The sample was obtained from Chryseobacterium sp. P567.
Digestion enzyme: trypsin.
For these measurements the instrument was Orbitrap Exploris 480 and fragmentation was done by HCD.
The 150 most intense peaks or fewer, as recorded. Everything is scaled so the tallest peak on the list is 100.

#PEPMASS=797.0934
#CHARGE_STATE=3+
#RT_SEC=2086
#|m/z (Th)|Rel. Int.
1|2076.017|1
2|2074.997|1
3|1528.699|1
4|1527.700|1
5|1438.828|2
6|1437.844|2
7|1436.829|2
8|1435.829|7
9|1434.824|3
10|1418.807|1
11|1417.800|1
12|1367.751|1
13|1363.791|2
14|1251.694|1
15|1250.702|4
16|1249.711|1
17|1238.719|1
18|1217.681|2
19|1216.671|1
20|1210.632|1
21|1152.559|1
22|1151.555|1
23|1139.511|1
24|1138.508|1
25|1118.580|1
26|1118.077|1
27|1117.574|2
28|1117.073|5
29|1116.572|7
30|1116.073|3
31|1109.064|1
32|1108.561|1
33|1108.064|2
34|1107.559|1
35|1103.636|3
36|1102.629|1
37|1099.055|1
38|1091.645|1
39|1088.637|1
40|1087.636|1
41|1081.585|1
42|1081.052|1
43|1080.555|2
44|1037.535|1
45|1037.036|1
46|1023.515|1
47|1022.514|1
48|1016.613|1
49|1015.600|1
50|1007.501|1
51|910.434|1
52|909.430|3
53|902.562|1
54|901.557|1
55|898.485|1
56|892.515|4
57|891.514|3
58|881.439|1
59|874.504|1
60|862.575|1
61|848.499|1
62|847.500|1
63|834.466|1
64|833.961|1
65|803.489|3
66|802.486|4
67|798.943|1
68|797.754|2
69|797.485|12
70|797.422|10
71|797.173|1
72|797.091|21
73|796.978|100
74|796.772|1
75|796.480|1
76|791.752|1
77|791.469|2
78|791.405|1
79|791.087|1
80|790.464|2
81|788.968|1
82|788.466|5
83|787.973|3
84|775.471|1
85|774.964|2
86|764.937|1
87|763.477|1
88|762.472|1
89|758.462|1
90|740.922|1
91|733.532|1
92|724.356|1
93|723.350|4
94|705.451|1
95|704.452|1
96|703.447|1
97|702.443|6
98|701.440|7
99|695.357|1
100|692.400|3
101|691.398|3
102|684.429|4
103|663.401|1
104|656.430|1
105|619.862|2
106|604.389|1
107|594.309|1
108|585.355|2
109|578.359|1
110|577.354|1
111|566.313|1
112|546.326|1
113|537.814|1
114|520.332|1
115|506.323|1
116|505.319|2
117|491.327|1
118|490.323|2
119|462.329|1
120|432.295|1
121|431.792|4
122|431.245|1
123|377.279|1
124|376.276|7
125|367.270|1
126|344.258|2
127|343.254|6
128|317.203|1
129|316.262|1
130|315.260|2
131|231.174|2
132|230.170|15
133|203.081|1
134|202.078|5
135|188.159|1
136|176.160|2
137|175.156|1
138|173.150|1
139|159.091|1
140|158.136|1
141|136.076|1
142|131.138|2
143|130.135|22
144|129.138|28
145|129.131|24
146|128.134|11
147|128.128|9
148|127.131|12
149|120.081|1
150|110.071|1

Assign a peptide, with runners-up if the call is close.
(tmt)-SNYEWLQ(deam)FNDEK(tmt)K(tmt) [very strong, 99%]

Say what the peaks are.
| m/z | ion |
|---|---|
| 129.138 | reporter ion |
| 129.131 | reporter ion |
| 130.135 | reporter ion |
| 797.091 | p³⁺ |
| 230.170 | cleaved tag |
| 127.131 | reporter ion |
| 128.134 | reporter ion |
| 797.422 | p³⁺ 13C |
| 128.128 | reporter ion |
| 376.276 | y1 |
| 723.350 | b4 |
| 431.792 | y3²⁺ |
| 909.430 | b5 |
| 619.862 | y6²⁺ |
| 797.754 | p³⁺ 13C2 |
| 231.174 | cleaved tag 13C |
| 131.138 | reporter ion |
| 1151.555 | b7 |
| 377.279 | y1 13C |
| 791.087 | p-H2O³⁺ |
| 120.081 | imm(F) |
| 1022.514 | b6 |
| 159.091 | imm(W) |
| 136.076 | imm(Y) |
| 833.961 | y9²⁺ |
| 1238.719 | y6 |
| 594.309 | b3 |
| 317.203 | b1 |
| 431.245 | b2 |
| 1527.700 | b10 |
| 367.270 | y2²⁺ |
| 740.922 | y8²⁺ |
| 695.357 | a4 |
| 1367.751 | y7 |
| 566.313 | a3 |
| 546.326 | y5²⁺ |
| 862.575 | y3 |
| 537.814 | y5-NH3²⁺ |
| 834.466 | y9²⁺ 13C |
| 1528.699 | b10 13C |
| 1091.645 | y5 |
| 881.439 | a5 |
| 1152.559 | b7 13C |
| 898.485 | y10²⁺ |
| 1037.535 | y12²⁺ 13C |
| 910.434 | b5 13C |
| 1037.036 | y12²⁺ |
| 733.532 | y2 |
| 432.295 | y3²⁺ 13C |
| 1023.515 | b6 13C |
| 724.356 | b4 13C |
| 1007.501 | b12²⁺ |

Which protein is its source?
Small ribosomal subunit protein uS4 (rpsD, A0A411DNE1, Chryseobacterium indologenes), residues 162 to 174.

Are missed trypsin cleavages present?
Cleavage did not occur after K12; the total is 1.

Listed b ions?
b1, b2, b3, b4, b5, b6, b7, b10 and b12.

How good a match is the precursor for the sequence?
theoretical_mz=797.0929; error=+0.6 ppm.